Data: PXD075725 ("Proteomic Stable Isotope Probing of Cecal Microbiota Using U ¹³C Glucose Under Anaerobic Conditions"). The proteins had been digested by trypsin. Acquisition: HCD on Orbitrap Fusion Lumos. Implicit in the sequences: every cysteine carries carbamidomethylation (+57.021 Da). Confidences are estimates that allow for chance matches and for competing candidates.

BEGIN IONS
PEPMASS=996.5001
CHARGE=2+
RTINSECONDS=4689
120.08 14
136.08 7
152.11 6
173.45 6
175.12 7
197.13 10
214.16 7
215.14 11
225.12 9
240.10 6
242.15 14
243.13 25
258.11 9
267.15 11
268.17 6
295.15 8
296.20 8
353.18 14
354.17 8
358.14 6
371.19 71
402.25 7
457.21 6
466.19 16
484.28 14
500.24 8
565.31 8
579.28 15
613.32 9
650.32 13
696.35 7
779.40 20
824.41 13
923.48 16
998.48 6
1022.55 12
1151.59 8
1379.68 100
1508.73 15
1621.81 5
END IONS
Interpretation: LEQLEPMEVVQMYLNR (99%)
Mods: none
Monoisotopic mass: 1990.9856 Da
Mass error: +0.0 ppm
Explained intensity: 75%
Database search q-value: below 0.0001
Order not shown by the fragments: L1-E2, P6-M7, L14-N15
Annotation: 136.08 = imm(Y), 175.12 = y1, 214.16 = internal-QL-CO, 215.14 = a2, 225.12 = b2-H2O, 240.10 = internal-EQ-H2O, 242.15 = internal-QL, 243.13 = b2, 258.11 = internal-EQ, 353.18 = b3-H2O, 354.17 = b3-NH3, 358.14 = internal-EPM, 371.19 = b3, 402.25 = y3, 457.21 = internal-PMEV, 484.28 = b4, 500.24 = internal-EQLE, 565.31 = y4, 613.32 = b5, 696.35 = y5, 824.41 = y6, 923.48 = y7, 1022.55 = y8, 1151.59 = y9, 1379.68 = y11, 1508.73 = y12, 1621.81 = y13